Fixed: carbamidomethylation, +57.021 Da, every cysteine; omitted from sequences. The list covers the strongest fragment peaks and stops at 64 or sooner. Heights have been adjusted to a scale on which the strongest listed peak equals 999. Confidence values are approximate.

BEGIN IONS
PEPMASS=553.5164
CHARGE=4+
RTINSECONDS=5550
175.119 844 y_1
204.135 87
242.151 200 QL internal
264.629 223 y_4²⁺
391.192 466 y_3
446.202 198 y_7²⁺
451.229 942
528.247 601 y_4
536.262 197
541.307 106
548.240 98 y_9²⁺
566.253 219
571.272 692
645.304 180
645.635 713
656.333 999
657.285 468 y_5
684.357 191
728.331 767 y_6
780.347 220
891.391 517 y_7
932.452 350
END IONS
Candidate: MKQLSKAEAEGFYAEHSER
Probability: 90%
Explained intensity: 47%; Species: Pseudomonas putida; Precursor neutral mass: 2210.036 Da

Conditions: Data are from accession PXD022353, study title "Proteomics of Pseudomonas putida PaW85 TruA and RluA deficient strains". Biological source: Pseudomonas putida KT2440. Sample conditions: strain: PaW85 (KT2440 isogenic); material: whole cells; genotype: truA deletion; medium: M9 glucose + casamino acids; time: mid-log phase. The proteins underwent trypsin digestion. The experiment used LTQ Orbitrap XL as its mass spectrometer.